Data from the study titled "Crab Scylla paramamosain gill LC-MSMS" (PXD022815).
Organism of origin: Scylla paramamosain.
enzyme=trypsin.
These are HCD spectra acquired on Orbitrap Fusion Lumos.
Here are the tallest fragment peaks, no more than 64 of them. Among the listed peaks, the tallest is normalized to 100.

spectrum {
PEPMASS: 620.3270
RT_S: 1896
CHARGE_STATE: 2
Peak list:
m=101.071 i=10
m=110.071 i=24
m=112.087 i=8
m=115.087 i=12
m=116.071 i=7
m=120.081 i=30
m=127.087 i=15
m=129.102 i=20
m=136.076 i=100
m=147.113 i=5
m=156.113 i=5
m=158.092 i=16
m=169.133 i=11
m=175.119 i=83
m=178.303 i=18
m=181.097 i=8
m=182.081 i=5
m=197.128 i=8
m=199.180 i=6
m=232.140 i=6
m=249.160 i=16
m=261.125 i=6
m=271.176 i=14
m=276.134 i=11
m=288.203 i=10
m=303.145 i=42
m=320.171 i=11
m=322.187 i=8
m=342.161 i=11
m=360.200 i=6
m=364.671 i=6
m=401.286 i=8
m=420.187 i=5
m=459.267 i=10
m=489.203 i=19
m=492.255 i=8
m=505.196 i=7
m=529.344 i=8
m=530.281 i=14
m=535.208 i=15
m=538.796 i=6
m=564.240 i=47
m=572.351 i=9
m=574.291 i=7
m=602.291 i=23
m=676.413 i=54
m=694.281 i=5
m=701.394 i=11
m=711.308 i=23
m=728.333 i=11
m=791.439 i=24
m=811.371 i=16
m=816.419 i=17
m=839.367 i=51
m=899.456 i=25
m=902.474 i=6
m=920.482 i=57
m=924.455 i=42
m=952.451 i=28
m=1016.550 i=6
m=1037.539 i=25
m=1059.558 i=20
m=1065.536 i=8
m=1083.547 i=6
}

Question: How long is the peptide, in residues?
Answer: 9 residues long.

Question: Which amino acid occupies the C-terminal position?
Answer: The residue is arginine (R).

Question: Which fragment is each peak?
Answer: 101.07 = Q immonium; 112.09 = R-17 immonium; 120.08 = F immonium; 136.08 = Y immonium; 158.09 = y1-17; 175.12 = y1; 271.18 = y2-17; 276.13 = internal-FQ; 288.20 = y2; 303.15 = b2-17; 320.17 = b2; 401.29 = y3; 420.19 = b6^2; 529.34 = y4; 530.28 = y8-17^2; 538.80 = y8^2; 564.24 = b4; 676.41 = y5; 694.28 = b5-17; 711.31 = b5; 791.44 = y6; 811.37 = a6; 839.37 = b6; 902.47 = y7-18; 920.48 = y7; 924.46 = a7; 952.45 = b7; 1037.54 = a8; 1059.56 = y8-17; 1065.54 = b8

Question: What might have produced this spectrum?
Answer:
#1 YREDFQLLR (99%)

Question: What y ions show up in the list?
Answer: y1, y2, y3, y4, y5, y6, y7 and y8.